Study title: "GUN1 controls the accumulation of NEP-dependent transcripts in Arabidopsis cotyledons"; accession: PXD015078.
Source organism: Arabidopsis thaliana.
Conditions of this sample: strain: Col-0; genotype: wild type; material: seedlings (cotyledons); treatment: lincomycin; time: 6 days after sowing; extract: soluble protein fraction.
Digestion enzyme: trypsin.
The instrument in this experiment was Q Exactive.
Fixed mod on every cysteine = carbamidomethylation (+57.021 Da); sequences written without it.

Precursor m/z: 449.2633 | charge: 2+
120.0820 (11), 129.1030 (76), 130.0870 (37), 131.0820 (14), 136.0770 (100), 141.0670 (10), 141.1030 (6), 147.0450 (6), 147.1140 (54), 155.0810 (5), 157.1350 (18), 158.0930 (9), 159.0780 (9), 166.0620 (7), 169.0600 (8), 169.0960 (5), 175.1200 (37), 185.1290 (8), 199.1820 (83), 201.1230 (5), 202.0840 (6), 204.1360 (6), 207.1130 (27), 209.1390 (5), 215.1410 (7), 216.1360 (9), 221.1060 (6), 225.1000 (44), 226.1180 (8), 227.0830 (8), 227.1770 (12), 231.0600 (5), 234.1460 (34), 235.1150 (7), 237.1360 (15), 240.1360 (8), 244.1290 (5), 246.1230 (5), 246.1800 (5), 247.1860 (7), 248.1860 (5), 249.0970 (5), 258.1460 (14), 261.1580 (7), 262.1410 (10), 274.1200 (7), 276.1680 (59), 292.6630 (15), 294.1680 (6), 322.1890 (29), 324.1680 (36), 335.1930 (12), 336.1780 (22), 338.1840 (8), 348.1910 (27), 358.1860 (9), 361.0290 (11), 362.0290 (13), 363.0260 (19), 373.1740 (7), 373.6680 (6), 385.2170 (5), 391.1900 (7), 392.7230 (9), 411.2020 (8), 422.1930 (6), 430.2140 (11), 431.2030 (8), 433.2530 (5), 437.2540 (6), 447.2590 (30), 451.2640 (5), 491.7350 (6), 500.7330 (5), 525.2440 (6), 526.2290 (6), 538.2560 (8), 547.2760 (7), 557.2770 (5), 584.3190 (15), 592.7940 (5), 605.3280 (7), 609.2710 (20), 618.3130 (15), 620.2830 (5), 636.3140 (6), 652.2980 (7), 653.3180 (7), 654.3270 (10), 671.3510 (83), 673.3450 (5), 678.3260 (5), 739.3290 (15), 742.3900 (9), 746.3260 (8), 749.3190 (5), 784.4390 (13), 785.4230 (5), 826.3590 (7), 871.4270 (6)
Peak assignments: 147.1140 (y1); 261.1580 (y2); 348.1910 (y3); 447.2590 (y4); 584.3190 (y5); 292.6630 (y5^2+); 671.3510 (y6); 336.1780 (y6^2+); 784.4390 (y7); 392.7230 (y7^2+); 227.1770 (b2); 451.2640 (b4); 129.1030 (y1-H2O); 130.0870 (y1-NH3); 244.1290 (y2-NH3); 654.3270 (y6-NH3); 199.1820 (a2); 324.1680 (SHV internal); 338.1840 (ISH internal); 411.2020 (SHVS internal); 437.2540 (ISHV internal)
Top candidate: LISHVSNK
Confidence: 0.99
PTMs: none
Monoisotopic mass: 896.5080 Da
Precursor mass error: +4.5 ppm
Bonds covered: 7 of 7
Stretches of unproven order: none